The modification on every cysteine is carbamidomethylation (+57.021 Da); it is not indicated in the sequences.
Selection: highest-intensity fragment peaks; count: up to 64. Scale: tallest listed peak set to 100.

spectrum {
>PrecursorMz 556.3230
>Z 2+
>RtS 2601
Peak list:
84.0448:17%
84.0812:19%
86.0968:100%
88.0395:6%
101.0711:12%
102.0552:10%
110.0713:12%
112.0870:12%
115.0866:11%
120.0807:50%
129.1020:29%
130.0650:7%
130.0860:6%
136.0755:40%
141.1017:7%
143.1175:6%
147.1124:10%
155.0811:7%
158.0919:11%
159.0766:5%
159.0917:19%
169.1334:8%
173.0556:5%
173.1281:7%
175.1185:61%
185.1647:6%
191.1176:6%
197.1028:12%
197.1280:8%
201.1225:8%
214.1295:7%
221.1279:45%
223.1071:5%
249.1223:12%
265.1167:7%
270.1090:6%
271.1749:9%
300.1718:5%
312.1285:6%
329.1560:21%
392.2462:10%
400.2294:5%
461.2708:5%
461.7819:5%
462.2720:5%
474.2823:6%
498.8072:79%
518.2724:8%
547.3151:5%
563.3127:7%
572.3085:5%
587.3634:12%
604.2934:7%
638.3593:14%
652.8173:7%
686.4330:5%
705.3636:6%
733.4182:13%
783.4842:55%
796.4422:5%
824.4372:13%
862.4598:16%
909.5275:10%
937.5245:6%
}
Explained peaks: 86.0968 is L/I immonium; 88.0395 is a(1); 112.0870 is R-NH3 immonium; 158.0919 is y(1)-NH3; 159.0917 is W immonium; 169.1334 is int PV-CO; 173.0556 is b(2); 175.1185 is y(1); 197.1280 is int PV; 214.1295 is int GR; 271.1749 is y(2)-NH3; 300.1718 is int LW; 312.1285 is b(3)-NH3; 329.1560 is b(3); 392.2462 is y(6)++; 461.7819 is y(7)-NH3++; 474.2823 is y(3); 498.8072 is y(8)++; 547.3151 is prec-H2O++; 587.3634 is y(4); 638.3593 is b(6); 686.4330 is y(5); 783.4842 is y(6); 796.4422 is a(7); 824.4372 is b(7); 909.5275 is a(8); 937.5245 is b(8)
Peptide matches: {"DGRPVLWLR": 0.99}
Elemental formula: C51H82N16O12; Error: +1.5 ppm; Explained intensity: 53%; Organism: Phaeodactylum tricornutum; Observed mass: 1110.631 Da; Residues the ladder does not order: none

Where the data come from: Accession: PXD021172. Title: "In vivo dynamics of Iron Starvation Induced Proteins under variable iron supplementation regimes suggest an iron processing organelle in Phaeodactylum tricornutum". Species of origin: Phaeodactylum tricornutum. The sample: material: cells. The digest was prepared with trypsin. Spectrometer: Q Exactive Plus.